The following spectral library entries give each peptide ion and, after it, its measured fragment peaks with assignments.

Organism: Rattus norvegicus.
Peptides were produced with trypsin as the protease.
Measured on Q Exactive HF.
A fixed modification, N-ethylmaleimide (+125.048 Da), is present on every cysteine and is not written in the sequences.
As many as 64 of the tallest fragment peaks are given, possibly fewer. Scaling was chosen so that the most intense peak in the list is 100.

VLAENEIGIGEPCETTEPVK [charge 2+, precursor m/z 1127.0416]
175.119 7, 185.165 12 "a(2)", 201.086 8 "AE internal"
209.129 7, 213.159 20 "b(2)", 244.092 18 "EN internal"
254.149 15, 256.128 8, 284.197 15 "b(3)"
302.529 10, 311.172 18, 315.130 7 "AEN internal"
327.203 10, 343.235 23 "y(3)", 349.148 8
355.194 12, 357.175 7 "NEI internal", 444.168 9 "AENE internal"
455.156 7 "EPC internal", 468.207 6, 510.257 12 "b(5)-17"
527.284 8 "b(5)", 543.239 9, 557.263 13
573.329 7 "y(5)", 575.286 11, 580.350 8
611.304 13, 639.298 18 "b(6)-17", 656.323 27 "b(6)"
660.349 10, 674.378 8 "y(6)", 685.320 8
703.337 31, 710.335 7, 752.391 7 "b(7)-17"
768.289 8, 769.405 6 "b(7)", 786.297 12 "PCETTE internal"
816.420 22, 826.427 11 "b(8)", 972.376 7
996.508 9, 1014.517 7, 1026.490 7
1109.588 10, 1110.553 9, 1142.485 8
1244.659 6, 1257.572 11 "y(10)", 1314.582 100 "y(11)"
1427.670 21 "y(12)", 1450.660 11 "b(13)", 1466.661 9 "y(13)-18"
1484.691 94 "y(13)", 1486.668 9, 1558.804 26
1560.776 14, 1597.771 33 "y(14)", 1598.794 25
1672.903 8, 1726.801 8 "y(15)", 1799.812 8
1840.871 9 "y(16)"
Conf.: probable

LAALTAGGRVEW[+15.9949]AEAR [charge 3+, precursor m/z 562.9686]
120.081 40, 129.102 100, 130.086 12
136.075 73, 141.066 10, 147.112 19
157.133 69 "a(2)", 158.092 11 "y(1)-17", 159.075 9
169.133 8, 171.149 15, 173.092 11 "TA internal"
173.128 11, 175.119 53 "y(1)", 183.148 12
185.128 87 "b(2)", 186.086 11 "AGG internal", 186.124 13
197.128 9 "LT-18 internal", 199.143 11, 199.179 10
200.141 9, 201.068 8, 201.123 13
207.112 13, 209.128 24, 211.143 14
215.139 14 "LT internal", 234.123 12, 240.133 7
246.155 48 "y(2)", 254.149 22, 256.165 54 "b(3)"
284.122 10, 286.176 8 "ALT internal", 301.151 17
339.201 9, 446.233 11 "y(4)", 472.220 10
506.256 18, 508.246 9 "y(8)-17(2+)", 572.773 8
573.272 10, 573.786 18 "y(10)(2+)", 608.296 13
608.799 14, 609.304 35 "y(11)(2+)", 637.273 12
648.310 9 "y(5)", 658.817 32, 659.826 81 "y(12)(2+)"
684.357 8, 715.360 15, 716.369 26 "y(13)(2+)"
722.372 9, 743.382 8, 750.880 36
751.886 79 "y(14)(2+)", 753.379 12, 785.400 9
786.399 14, 786.900 15, 787.401 33 "y(15)(2+)"
1011.492 10
Conf.: probable

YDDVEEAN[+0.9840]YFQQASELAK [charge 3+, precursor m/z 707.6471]
147.112 24 "y(1)", 165.102 15, 187.107 19 "DV-28 internal"
199.071 10 "SE-18 internal", 201.122 8 "y(2)-17", 215.102 12 "DV internal"
217.081 12 "SE internal", 218.149 40 "y(2)", 229.117 8 "VE internal"
233.091 14, 240.097 17, 251.102 30 "a(2)"
257.123 12 "QQ internal", 259.090 14 "EE internal", 270.107 9 "ASE-18 internal"
276.133 29 "FQ internal", 279.097 32 "b(2)", 283.143 14
288.117 14 "ASE internal", 311.135 18, 312.116 9
330.126 17 "DDV internal", 330.164 12 "SEL internal", 331.233 36 "y(3)"
344.143 8 "DVE internal", 350.132 10 "AN[+0.9840]Y internal", 364.698 11 "y(7)-18(2+)"
380.154 8, 381.137 10, 394.123 85 "b(3)"
398.165 12, 399.149 13, 401.202 13 "ASEL internal"
427.144 17, 428.729 23 "y(8)-18(2+)", 445.153 9 "EEAN[+0.9840] internal"
447.185 8, 459.171 13 "DDVE internal", 460.276 17 "y(4)"
465.198 29 "a(4)", 493.190 21 "b(4)", 509.200 10
527.209 11, 544.225 10, 547.307 55 "y(5)"
590.200 9, 608.219 8, 618.344 100 "y(6)"
622.225 17, 659.250 11, 728.391 17 "y(7)-18"
729.377 47 "y(7)-17", 746.402 77 "y(7)", 751.277 18 "b(6)"
822.309 13 "b(7)", 839.423 9, 840.416 10
856.453 12 "y(8)-18", 857.435 67 "y(8)-17", 874.460 52 "y(8)"
937.338 41 "b(8)", 986.498 10, 1021.526 35 "y(9)"
1100.407 15 "b(9)"
Conf.: confident